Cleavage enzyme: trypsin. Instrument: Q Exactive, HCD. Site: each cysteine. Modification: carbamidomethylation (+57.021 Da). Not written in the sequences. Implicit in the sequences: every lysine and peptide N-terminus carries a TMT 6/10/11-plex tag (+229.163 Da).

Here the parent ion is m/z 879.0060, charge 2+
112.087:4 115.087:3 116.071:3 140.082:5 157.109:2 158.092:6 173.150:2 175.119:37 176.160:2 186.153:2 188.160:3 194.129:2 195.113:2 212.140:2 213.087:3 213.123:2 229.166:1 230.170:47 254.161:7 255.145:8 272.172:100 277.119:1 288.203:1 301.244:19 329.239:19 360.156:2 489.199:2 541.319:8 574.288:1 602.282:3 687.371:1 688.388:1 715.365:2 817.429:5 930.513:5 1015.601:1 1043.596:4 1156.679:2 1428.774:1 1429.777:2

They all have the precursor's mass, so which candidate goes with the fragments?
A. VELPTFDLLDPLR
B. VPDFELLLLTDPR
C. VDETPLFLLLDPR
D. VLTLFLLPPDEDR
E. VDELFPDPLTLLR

B - VPDFELLLLTDPR.

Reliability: very high
Assignments: 175.119 [y1], 272.172 [y2], 1428.774 [y12], 329.239 [b1], 541.319 [b3], 688.388 [b4], 817.429 [b5], 930.513 [b6], 1043.596 [b7], 1156.679 [b8], 157.109 [y1-H2O], 158.092 [y1-NH3], 254.161 [y2-H2O], 255.145 [y2-NH3], 301.244 [a1], 1015.601 [a7], 213.087 [PD internal], 277.119 [FE internal], 360.156 [PDF internal], 489.199 [PDFE internal], 602.282 [PDFEL internal], 715.365 [PDFELL internal], 112.087 [R-NH3 immonium], 230.170 [cleaved tag], 1429.777 [y12 isotope]